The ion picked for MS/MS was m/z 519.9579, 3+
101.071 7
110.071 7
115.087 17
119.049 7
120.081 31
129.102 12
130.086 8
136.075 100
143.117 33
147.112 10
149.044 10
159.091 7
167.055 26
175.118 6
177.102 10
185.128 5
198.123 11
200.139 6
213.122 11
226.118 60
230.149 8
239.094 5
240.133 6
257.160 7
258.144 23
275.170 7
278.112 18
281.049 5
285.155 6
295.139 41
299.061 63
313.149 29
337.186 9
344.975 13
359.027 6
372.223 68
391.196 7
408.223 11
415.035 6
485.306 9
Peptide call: [+57.0215]-LSPQSIYNLLPQK (tentative, 40%)
Measured neutral mass: 1556.852 Da
Fragment assignments:
101.071	immonium Q
129.102	y1-H2O
130.086	y1-NH3
136.075	immonium Y
143.117	a1
147.112	y1
230.149	a2
240.133	b2-H2O
257.160	y2-H2O
258.144	b2
275.170	y2
295.139	internal SPQ-H2O
313.149	internal SPQ
337.186	b3-H2O
372.223	y3
391.196	internal IYN
485.306	y4

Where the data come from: Material from Rattus norvegicus was analysed. Recorded for this sample: method: nanoLC-MS/MS, data-dependent acquisition, label-free. The digest was prepared with trypsin.